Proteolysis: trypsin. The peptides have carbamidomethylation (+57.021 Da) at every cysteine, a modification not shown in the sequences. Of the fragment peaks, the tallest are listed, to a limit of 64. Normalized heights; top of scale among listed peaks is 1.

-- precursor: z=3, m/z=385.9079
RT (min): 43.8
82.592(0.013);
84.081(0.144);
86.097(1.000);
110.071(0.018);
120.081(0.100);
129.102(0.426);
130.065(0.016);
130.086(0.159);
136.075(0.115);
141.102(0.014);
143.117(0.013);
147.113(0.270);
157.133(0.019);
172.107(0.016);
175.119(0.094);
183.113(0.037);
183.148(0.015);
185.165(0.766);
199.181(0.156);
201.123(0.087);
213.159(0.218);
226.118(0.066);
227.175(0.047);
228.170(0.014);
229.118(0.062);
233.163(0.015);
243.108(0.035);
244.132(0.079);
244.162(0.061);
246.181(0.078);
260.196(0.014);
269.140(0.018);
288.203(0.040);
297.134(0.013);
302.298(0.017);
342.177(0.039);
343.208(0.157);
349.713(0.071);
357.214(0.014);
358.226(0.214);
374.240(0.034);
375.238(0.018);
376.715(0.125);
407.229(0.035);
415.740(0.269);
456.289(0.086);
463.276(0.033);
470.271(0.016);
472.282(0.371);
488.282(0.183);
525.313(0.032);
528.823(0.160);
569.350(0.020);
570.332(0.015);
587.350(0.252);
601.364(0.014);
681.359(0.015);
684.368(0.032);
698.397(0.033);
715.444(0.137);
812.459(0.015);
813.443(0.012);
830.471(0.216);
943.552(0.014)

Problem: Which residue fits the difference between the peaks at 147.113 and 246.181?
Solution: A residue mass of 99.068, that of valine (V), matches the observed gap of 99.068.

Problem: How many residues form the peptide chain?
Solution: 11 residues in total.

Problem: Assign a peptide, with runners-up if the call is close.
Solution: {"VLLDKVNGAVK": "99%"}

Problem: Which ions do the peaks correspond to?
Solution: imm K-NH3 (84.081), imm L/I (86.097), y1-H2O (129.102), y1-NH3 (130.086), y1 (147.113), a2 (185.165), int. LL-CO (199.181), int. LD-CO (201.123), b2 (213.159), int. LL (227.175), y2-H2O (228.170), int. LD (229.118), int. NGA (243.108), y2 (246.181), int. VNGA (342.177), y7-NH3++ (349.713), y4-NH3 (357.214), y7++ (358.226), y4 (374.240), y8-NH3++ (407.229), y8++ (415.740), y9-H2O++ (463.276), y9++ (472.282), y5 (488.282), y10++ (528.823), y6 (587.350), y7 (715.444), y8-H2O (812.459), y8-NH3 (813.443), y8 (830.471), y9 (943.552)